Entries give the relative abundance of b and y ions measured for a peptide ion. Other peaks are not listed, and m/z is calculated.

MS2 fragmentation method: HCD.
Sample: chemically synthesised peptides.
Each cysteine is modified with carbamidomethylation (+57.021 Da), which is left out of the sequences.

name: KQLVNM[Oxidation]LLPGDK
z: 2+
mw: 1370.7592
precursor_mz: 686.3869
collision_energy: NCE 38
mz_array: [147.113,257.161,262.140,319.161,365.699,370.245,416.214,469.313,529.298,583.356,642.382,730.392,843.476,903.460,956.560,1002.529,1115.613]
intensity_array: [14,5,11,13,3,6,100,4,11,3,3,3,3,8,2,2,2]
ann: ["y1","b2","y2","y3","b6 2+","b3","y4","b4","y5","b5","y6","b6","b7","y8","b8","y9","y10"]

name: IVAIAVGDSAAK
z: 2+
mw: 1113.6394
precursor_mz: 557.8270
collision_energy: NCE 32
mz_array: [147.113,213.160,218.150,284.197,289.187,376.219,397.281,416.232,468.318,491.246,548.267,647.336,718.373,831.457,902.494,1001.563]
intensity_array: [3,86,6,75,5,21,5,1,4,6,44,44,94,33,100,9]
ann: ["y1","b2","y2","b3","y3","y4","b4","y9 2+","b5","y5","y6","y7","y8","y9","y10","y11"]

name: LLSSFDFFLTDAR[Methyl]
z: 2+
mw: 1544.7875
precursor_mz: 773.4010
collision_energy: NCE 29
mz_array: [189.135,227.175,260.172,314.207,476.246,589.330,736.399,810.403,883.467,998.494,1145.563,1232.595,1319.627]
intensity_array: [6,49,30,12,20,34,53,3,53,67,61,36,100]
ann: ["y1","b2","y2","b3","y4","y5","y6","b7","y7","y8","y9","y10","y11"]

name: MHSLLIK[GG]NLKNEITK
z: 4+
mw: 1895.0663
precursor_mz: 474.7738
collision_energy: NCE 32
mz_array: [147.113,269.107,356.139,366.716,469.223,582.307,601.349,657.891,695.391,714.433,732.425]
intensity_array: [30,43,28,3,58,100,64,18,11,8,38]
ann: ["y1","b2","b3","y6 2+","b4","b5","y9 2+","y10 2+","b6","y11 2+","y6"]

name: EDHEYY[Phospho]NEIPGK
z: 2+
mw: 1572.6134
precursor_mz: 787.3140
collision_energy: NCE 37
mz_array: [147.113,204.134,301.187,382.136,414.271,511.178,674.242,917.271,1031.314,1160.357,1273.441]
intensity_array: [17,42,100,19,4,20,12,9,8,11,2]
ann: ["y1","y2","y3","b3","y4","b4","b5","b6","b7","b8","b9"]

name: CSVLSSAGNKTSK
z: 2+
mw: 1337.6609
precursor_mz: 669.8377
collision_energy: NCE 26
mz_array: [147.113,234.145,248.070,335.193,347.138,460.222,546.306,547.254,589.822,634.352,705.389,792.421,879.453,992.537,1091.605,1192.563]
intensity_array: [9,20,23,9,70,20,18,7,11,18,16,43,100,66,18,7]
ann: ["y1","y2","b2","y3","b3","b4","y11 2+","b5","y12 2+","y6","y7","y8","y9","y10","y11","b12"]

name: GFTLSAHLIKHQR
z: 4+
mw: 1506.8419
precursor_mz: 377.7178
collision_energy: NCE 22
mz_array: [205.097,220.622,303.178,306.145,311.191,341.211,363.881,397.753,401.575,435.258,440.236,466.283,501.801,545.317,568.331,601.859,681.415,794.500]
intensity_array: [7,3,2,2,2,1,8,4,16,31,5,9,6,100,4,10,3,2]
ann: ["b2","y3 2+","y2","b3","y7 3+","y5 2+","y9 3+","y6 2+","y10 3+","y11 3+","y3","y7 2+","y8 2+","y9 2+","y4","y10 2+","y5","y6"]

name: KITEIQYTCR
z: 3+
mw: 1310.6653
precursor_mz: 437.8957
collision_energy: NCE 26
mz_array: [175.119,218.602,242.186,300.134,335.150,343.234,436.197,472.277,489.269,585.361,599.261,713.419,727.319]
intensity_array: [8,4,1,5,12,1,43,46,1,37,100,11,15]
ann: ["y1","y3 2+","b2","y4 2+","y2","b3","y3","b4","b8 2+","b5","y4","b6","y5"]

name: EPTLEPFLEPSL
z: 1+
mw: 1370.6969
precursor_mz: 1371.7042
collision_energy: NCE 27
mz_array: [219.134,316.187,441.234,445.229,570.277,667.330,802.435,814.398,927.482,931.477,1056.525,1240.610]
intensity_array: [3,20,19,8,35,6,94,17,39,10,100,2]
ann: ["y2","y3","b4","y4","b5","b6","y7","b7","b8","y8","b9","b11"]

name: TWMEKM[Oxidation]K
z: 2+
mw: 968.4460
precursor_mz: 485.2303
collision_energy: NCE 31
mz_array: [147.113,288.134,294.148,341.667,419.175,422.243,434.706,551.286,676.312,682.326,823.348,868.406]
intensity_array: [25,53,15,3,2,10,35,15,2,100,3,10]
ann: ["y1","b2","y2","y5 2+","b3","y3","y6 2+","y4","b5","y5","b6","y6"]

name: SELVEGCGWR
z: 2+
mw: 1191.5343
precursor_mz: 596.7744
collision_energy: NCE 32
mz_array: [175.119,217.082,330.166,361.198,418.220,429.234,432.195,578.250,635.272,764.314,863.383,976.467]
intensity_array: [11,77,45,2,6,5,1,6,52,100,58,29]
ann: ["y1","b2","b3","y2","y3","b4","y7 2+","y4","y5","y6","y7","y8"]

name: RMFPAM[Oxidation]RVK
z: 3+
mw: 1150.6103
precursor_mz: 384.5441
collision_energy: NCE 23
mz_array: [147.113,246.181,266.639,275.163,288.149,302.157,359.207,402.282,432.742,435.217,453.725,498.262,503.260,549.318,603.307,620.355,717.408]
intensity_array: [8,2,13,2,20,2,17,7,2,100,15,1,13,30,8,18,8]
ann: ["y1","y2","b4 2+","y4 2+","b2","b5 2+","y6 2+","y3","y7 2+","b3","b7 2+","y8 2+","b8 2+","y4","b5","y5","y6"]

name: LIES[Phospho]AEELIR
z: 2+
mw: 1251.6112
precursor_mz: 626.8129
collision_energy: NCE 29
mz_array: [175.119,227.175,288.203,356.218,401.287,513.729,530.330,570.271,659.372,730.409,897.408,1026.450,1139.534]
intensity_array: [71,100,28,16,39,19,44,33,52,28,48,53,14]
ann: ["y1","b2","y2","b3","y3","y8 2+","y4","y9 2+","y5","y6","y7","y8","y9"]